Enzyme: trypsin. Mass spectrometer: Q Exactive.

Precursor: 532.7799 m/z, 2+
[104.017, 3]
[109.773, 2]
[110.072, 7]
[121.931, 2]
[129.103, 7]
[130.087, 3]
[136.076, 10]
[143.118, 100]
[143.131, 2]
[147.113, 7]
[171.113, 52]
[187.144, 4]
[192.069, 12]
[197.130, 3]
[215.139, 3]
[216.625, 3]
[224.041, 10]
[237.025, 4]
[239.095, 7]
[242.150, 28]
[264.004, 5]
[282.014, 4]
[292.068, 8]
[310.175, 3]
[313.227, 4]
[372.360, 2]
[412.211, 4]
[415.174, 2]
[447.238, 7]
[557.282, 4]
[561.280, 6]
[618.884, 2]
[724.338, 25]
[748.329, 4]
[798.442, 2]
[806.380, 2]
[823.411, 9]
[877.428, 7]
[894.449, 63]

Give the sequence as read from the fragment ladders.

The precursor m/z of 532.7799 at charge 2+ translates to a neutral mass of 1063.545 Da.

y series from the C-terminal end, starting value H2O + H+ (19.018):
y1 147.113: +128.095 = K
y2 310.175: +163.062 = Y
y3 447.238: +137.063 = H
y4 561.280: +114.042 = N
y5 724.338: +163.058 = Y
y6 823.411: +99.073 = V
y7 894.449: +71.038 = A
What remains between the final y ion and the whole peptide (MH+)? 170.10 = possibly A + V, or G + L/I

b ladder, starting at 1.007 for a proton, read from the N-terminus:
b2 171.113: +170.106 = possibly A + V, or G + L/I
b3 242.150: +71.037 = A

Reading, N- to C-terminus: [gap 170.106]AVYNHYK (unresolved stretches are given as masses).

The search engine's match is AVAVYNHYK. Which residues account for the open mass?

170.106: AV, 170.106 by calculation
Calculated mass 1063.545 Da; observed 1063.545 Da.

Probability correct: 99%
Interpreted peaks: imm H (110.072); y1-H2O (129.103); y1-NH3 (130.087); imm Y (136.076); a2 (143.118); y1 (147.113); b2 (171.113); b3 (242.150); y2 (310.175); y6²⁺ (412.211); internal YNH (415.174); y3 (447.238); y4 (561.280); y5 (724.338); y6-NH3 (806.380); y6 (823.411); y7-NH3 (877.428); y7 (894.449)